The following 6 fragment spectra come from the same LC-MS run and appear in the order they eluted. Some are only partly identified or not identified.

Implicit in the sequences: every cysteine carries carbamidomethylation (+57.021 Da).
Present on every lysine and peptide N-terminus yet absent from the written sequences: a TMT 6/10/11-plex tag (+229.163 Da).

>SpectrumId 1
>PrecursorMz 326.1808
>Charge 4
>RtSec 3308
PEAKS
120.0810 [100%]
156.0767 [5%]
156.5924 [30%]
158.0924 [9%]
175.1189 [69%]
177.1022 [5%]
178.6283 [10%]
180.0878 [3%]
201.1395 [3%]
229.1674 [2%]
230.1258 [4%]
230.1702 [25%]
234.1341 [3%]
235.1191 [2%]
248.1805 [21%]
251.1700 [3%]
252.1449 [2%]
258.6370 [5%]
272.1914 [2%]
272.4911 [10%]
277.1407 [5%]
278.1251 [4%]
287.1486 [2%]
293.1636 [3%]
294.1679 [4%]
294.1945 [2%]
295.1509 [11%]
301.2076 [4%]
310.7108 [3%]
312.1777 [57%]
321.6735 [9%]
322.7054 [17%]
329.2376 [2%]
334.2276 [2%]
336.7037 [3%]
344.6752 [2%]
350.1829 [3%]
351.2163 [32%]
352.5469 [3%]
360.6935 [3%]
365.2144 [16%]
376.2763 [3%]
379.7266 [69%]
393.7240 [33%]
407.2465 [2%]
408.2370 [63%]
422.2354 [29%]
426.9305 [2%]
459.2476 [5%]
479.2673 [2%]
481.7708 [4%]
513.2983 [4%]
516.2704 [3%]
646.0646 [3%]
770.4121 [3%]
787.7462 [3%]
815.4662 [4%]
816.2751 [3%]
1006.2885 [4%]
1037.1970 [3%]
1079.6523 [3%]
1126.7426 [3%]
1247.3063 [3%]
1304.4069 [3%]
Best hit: SR[+28.0313]GGGGGGFHR
Confidence: medium, 80%
Interpreted peaks: 120.0810: immonium F; 156.5924: y2++; 158.0924: y1-NH3; 175.1189: y1; 230.1258: y3++; 230.1702: intact tag; 251.1700: b2++; 258.6370: y4++; 287.1486: y5++; 294.1679: y2-H2O; 295.1509: y2-NH3; 312.1777: y2; 336.7037: b5++; 365.2144: b6++; 393.7240: b7++; 422.2354: b8++; 459.2476: y3; 516.2704: y4

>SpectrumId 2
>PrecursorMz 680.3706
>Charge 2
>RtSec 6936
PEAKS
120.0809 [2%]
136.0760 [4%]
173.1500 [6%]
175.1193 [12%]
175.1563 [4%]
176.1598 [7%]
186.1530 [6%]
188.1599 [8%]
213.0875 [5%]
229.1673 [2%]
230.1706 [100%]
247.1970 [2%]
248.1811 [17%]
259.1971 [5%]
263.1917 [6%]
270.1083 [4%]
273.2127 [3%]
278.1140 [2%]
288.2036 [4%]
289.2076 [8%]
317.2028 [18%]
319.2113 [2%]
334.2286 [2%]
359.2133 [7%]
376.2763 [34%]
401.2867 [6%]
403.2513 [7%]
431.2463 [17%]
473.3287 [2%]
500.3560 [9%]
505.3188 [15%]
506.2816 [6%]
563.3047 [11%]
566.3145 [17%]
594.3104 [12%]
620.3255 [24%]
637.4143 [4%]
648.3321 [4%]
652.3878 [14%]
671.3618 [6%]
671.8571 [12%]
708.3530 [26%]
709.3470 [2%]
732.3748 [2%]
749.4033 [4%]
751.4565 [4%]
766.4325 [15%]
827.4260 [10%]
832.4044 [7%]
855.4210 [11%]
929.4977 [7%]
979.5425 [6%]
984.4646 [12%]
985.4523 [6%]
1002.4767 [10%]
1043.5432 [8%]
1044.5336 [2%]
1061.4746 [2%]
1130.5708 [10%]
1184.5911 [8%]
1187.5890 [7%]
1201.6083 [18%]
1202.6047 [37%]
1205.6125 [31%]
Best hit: SNYNFEK
Confidence: high, 99%
Formula: C56[13C]8H96N12[15N]2O18; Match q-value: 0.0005; From protein: GTP-binding nuclear protein Ran (RAN, P62826); Residues: 153-159
Interpreted peaks: 120.0809: immonium F; 136.0760: immonium Y; 230.1706: intact tag; 289.2076: a1; 317.2028: b1; 376.2763: y1; 403.2513: a2; 431.2463: b2; 505.3188: y2; 566.3145: a3; 594.3104: b3; 652.3878: y3; 671.3618: prec-H2O++; 671.8571: prec-NH3++; 708.3530: b4; 749.4033: y4-NH3; 766.4325: y4; 827.4260: a5; 855.4210: b5; 929.4977: y5; 984.4646: b6; 1043.5432: y6

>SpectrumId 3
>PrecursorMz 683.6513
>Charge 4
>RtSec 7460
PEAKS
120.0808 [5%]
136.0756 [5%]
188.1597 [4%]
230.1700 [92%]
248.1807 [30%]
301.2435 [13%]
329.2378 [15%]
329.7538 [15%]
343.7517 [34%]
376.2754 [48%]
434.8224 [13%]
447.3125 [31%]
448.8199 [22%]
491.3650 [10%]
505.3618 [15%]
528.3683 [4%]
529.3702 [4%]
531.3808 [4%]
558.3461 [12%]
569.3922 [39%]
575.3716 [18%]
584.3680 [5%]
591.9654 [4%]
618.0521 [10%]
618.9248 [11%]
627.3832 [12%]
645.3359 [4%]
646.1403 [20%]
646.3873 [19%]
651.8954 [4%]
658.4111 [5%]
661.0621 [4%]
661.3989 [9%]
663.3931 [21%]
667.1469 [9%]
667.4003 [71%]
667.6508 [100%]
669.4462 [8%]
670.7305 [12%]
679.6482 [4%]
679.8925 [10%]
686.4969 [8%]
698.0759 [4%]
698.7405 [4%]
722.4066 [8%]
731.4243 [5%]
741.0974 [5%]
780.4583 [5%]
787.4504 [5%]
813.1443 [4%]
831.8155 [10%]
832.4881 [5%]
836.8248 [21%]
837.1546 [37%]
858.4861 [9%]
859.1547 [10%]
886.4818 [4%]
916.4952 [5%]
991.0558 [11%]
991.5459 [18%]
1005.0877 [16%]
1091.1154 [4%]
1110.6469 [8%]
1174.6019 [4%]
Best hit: VKPLLQVTRQEEEM[+15.9949]QAK as its M+1 isotope
Confidence: high, 99%
Formula: C111[13C]12H211N28[15N]3O35S; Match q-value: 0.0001; From protein: Myosin-11 (MYH11, P35749); Residues: 841-857
Interpreted peaks: 230.1700: intact tag; 301.2435: a1; 329.2378: b1; 343.7517: b2++; 376.2754: y1; 447.3125: y2; 448.8199: b4++; 505.3618: b5++; 558.3461: y3-NH3; 569.3922: b6++; 575.3716: y3; 584.3680: b11+++; 618.9248: b7++; 627.3832: b12+++; 658.4111: y4-CH4SO; 667.4003: prec-CH4SO++++; 667.6508: prec-CH4SO++++ M+1; 669.4462: b8++; 686.4969: b2; 722.4066: y4; 787.4504: y5-CH4SO; 916.4952: y6-CH4SO; 1005.0877: b13++

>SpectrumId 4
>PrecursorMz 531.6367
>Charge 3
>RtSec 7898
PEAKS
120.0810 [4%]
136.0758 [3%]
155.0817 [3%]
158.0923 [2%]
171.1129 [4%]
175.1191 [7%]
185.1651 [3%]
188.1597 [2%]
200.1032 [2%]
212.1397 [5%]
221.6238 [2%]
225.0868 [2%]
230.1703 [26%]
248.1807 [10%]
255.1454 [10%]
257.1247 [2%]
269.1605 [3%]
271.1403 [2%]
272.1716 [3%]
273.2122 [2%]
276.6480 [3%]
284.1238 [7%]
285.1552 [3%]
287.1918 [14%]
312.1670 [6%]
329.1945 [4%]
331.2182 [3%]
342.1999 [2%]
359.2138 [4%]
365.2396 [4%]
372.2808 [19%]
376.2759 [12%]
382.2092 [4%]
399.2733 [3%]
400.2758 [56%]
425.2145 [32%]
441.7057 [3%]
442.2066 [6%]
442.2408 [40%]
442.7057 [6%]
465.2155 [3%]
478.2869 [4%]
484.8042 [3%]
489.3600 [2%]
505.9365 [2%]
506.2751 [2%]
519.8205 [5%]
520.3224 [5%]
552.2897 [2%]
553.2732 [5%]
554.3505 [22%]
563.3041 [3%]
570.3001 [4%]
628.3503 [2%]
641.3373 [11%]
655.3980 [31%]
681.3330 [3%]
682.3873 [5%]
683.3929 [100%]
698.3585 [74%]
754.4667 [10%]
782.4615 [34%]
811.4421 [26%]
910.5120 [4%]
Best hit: GLPGEVLGAQP[+15.9949]GPR
Confidence: fairly high, 90%
Formula: C67[13C]4H118N19[15N]O21; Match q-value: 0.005; From protein: Collagen alpha-2(IV) chain (COL4A2, P08572); Residues: 771-784
Interpreted peaks: 155.0817: int(PG); 158.0923: y1-NH3; 171.1129: int(LG); 175.1191: y1; 200.1032: int(AQ); 221.6238: y4++; 230.1703: intact tag; 255.1454: y2-NH3; 257.1247: int(GAQ); 272.1716: y2; 284.1238: int(PGE); 287.1918: b1; 312.1670: y3-NH3; 329.1945: y3; 342.1999: int(EVL); 372.2808: a2; 400.2758: b2; 425.2145: y4-NH3; 442.2408: y4; 553.2732: y5-NH3; 554.3505: b4; 570.3001: y5; 641.3373: y6; 655.3980: a5; 681.3330: y7-NH3; 683.3929: b5; 698.3585: y7; 754.4667: a6; 782.4615: b6; 811.4421: y8; 910.5120: y9

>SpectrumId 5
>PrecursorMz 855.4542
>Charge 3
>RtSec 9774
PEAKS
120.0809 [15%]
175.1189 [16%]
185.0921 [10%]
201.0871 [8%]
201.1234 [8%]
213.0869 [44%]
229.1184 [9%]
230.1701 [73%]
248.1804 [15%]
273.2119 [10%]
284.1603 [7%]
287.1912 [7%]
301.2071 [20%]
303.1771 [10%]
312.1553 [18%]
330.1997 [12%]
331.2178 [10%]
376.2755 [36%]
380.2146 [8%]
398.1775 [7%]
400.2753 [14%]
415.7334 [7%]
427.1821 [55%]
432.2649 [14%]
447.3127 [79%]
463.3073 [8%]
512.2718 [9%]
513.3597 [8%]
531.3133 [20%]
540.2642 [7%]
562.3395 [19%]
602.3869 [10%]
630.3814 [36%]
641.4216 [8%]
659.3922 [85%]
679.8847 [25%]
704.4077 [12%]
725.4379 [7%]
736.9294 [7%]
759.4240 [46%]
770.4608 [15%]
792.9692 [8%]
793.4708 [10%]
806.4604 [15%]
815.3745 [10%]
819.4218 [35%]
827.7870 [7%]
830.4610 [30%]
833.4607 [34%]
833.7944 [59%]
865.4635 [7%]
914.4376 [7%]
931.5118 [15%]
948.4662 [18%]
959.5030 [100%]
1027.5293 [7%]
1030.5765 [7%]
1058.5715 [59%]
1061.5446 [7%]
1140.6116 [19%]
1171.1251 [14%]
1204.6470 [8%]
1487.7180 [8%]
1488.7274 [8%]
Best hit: AVLQEFGRIDILVNN[+0.9840]GGM[+15.9949]SQR as its M+1 isotope
Confidence: low, 50%
Competing matches: AVLQEFGRIDILVN[+0.9840]NGGM[+15.9949]SQR as its M+1 isotope [very low, 10%]
Interpreted peaks (top candidate): 120.0809: immonium F; 175.1189: y1; 230.1701: intact tag; 273.2119: a1; 301.2071: b1; 303.1771: y2; 400.2753: b2; 513.3597: b3; 641.4216: b4; 679.8847: b10++; 770.4608: b5; 792.9692: b12++; 793.4708: b12++ M+1

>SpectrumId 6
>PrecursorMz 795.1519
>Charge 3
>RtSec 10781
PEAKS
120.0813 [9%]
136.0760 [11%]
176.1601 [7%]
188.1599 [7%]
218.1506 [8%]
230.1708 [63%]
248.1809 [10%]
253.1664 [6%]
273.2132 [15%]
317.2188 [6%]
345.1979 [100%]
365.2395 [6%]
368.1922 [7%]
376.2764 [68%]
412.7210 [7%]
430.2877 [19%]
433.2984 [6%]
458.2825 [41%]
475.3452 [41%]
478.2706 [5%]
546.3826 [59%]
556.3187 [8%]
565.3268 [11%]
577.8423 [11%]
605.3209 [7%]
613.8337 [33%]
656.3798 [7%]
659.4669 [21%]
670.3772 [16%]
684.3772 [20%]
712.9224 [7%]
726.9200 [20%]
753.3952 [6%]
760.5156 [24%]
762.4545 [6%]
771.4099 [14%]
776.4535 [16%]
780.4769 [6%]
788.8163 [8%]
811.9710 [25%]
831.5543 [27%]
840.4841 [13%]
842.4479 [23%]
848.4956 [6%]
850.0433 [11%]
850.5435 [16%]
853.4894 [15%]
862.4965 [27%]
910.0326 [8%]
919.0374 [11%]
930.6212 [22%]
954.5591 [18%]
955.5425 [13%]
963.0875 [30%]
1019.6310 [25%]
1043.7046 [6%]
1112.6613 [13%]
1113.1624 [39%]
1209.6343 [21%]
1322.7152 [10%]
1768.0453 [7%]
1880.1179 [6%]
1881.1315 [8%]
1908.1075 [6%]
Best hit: DLPESALRDLIVATIAVK as its M+1 isotope
Confidence: high, 99%
Formula: C102[13C]8H190N24[15N]2O31; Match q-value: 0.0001; From protein: Bifunctional purine biosynthesis protein ATIC (ATIC, P31939); Residues: 409-426
Interpreted peaks: 230.1708: intact tag; 345.1979: b1; 376.2764: y1; 430.2877: a2; 458.2825: b2; 475.3452: y2; 546.3826: y3; 556.3187: b8++; 605.3209: b9-NH3++; 613.8337: b9++; 656.3798: a4; 659.4669: y4; 670.3772: b10++; 684.3772: b4; 726.9200: b11++; 753.3952: b5-H2O; 760.5156: y5; 771.4099: b5; 776.4535: b12++; 788.8163: prec-H2O+++; 811.9710: b13++; 831.5543: y6; 842.4479: b6; 850.0433: y14++; 850.5435: y14++ M+1; 853.4894: b14-H2O++; 862.4965: b14++; 910.0326: b15-H2O++; 919.0374: b15++; 930.6212: y7; 954.5591: b16++; 963.0875: y16++; 1019.6310: y17++; 1043.7046: y8; 1209.6343: b9-NH3; 1322.7152: b10-NH3; 1880.1179: a16; 1881.1315: a16 M+1; 1908.1075: b16

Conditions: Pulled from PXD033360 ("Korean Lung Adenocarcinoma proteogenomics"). The sample material stems from Homo sapiens. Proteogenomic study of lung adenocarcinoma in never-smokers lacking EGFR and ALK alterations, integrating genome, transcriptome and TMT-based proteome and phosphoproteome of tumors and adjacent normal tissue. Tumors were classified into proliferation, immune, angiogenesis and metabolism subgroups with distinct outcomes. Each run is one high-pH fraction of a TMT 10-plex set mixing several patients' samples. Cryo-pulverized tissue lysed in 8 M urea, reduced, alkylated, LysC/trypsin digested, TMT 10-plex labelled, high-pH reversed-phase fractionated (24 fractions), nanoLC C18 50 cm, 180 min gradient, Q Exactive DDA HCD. Recorded for this sample: material: lung tissue; clinical group: never-smoker lung adenocarcinoma without EGFR or ALK alteration; extract: tryptic peptides, high-pH reversed-phase fraction, global proteome; fraction: 20. Protease: trypsin. Acquisition details: instrument Q Exactive, fragmentation HCD.